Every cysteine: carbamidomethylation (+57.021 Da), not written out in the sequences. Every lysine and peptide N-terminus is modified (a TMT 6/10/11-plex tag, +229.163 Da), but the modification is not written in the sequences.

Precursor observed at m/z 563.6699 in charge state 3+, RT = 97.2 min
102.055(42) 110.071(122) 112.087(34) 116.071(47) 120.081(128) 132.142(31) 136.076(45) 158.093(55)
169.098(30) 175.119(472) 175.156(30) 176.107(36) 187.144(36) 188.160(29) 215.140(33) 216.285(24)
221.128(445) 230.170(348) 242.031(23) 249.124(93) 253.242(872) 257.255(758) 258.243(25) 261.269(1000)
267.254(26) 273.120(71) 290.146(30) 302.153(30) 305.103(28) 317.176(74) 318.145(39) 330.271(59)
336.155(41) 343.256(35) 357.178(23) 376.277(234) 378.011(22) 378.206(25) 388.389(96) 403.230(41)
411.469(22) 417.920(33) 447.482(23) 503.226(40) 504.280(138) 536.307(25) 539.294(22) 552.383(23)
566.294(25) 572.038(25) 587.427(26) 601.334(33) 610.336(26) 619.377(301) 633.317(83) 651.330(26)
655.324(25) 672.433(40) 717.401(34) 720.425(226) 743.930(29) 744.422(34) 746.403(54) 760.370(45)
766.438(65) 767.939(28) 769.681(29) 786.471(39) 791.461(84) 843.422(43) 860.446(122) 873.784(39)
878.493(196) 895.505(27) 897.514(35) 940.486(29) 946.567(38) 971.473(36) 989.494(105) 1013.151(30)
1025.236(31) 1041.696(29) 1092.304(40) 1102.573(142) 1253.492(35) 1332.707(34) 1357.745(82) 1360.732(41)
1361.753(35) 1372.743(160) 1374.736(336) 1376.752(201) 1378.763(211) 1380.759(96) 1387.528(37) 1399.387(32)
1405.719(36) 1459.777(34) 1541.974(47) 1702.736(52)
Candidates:
* KIENLETLDR 90%
Mods: only the fixed ones; Molecular formula: C68[13C]8H131N17[15N]2O23; Monoisotopic mass: 1687.9874 Da; Mass error: +0.3 ppm; Bond coverage: 9 of 9; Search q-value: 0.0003; From protein: Guanylate kinase-like domain-containing protein (MGAL_10B047624, A0A8B6F3U8); Location: 261-270; Observed mass: 1687.988 Da; Residues the ladder does not order: none
Peak labels:
ion	m/z
E immonium	102.055
R-NH3 immonium	112.087
y1-NH3	158.093
y1	175.119
intact tag	230.170
y2-NH3	273.120
y2	290.146
y3	403.230
y4	504.280
b1	587.427
y5	633.317
y6	746.403
y7-NH3	843.422
y7	860.446
y8-H2O	971.473
y8	989.494
y9	1102.573

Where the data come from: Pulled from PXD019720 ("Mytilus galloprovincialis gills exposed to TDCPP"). Organism(s): Mytilus galloprovincialis. Recorded for this sample: run type: fraction series; material: gills; mixed conditions: control, solvent control (acetone) and TDCPP 10 µg/L at 7 and 28 days; extract: high pH reversed-phase peptide fraction; fraction: fraction 4. The sample was digested using trypsin. Spectra were acquired on LTQ Orbitrap Elite.